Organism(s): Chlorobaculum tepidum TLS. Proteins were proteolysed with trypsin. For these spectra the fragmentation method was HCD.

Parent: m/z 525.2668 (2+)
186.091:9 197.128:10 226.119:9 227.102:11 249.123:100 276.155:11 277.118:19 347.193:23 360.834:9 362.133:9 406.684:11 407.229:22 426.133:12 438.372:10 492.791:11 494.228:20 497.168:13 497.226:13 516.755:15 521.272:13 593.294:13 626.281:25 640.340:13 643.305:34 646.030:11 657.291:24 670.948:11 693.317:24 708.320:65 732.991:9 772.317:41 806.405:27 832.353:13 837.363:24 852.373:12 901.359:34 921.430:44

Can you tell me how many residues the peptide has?
9 residues long.

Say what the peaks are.
y3 +PYK (407.229), y4 +N (521.272), y6 +GD (693.317), y7 +I (806.405), y8 +D (921.430), b6 (643.305), b2-H2O (226.119), b2-NH3 (227.102), b6-NH3 (626.281), precursor-NH3 2+ (516.755)

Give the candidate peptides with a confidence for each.
KDIGDNPYK
How sure: 99%
Alternatives: none found

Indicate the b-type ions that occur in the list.
b6.

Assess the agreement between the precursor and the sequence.
Since the calculated m/z is 525.2667, the error works out to +0.1 ppm.

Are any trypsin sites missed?
It contains 1, located after K1.

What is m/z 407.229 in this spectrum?
The peak at m/z 407.229 comes from y3, that is, the last 3 residues (PYK), charge 1+.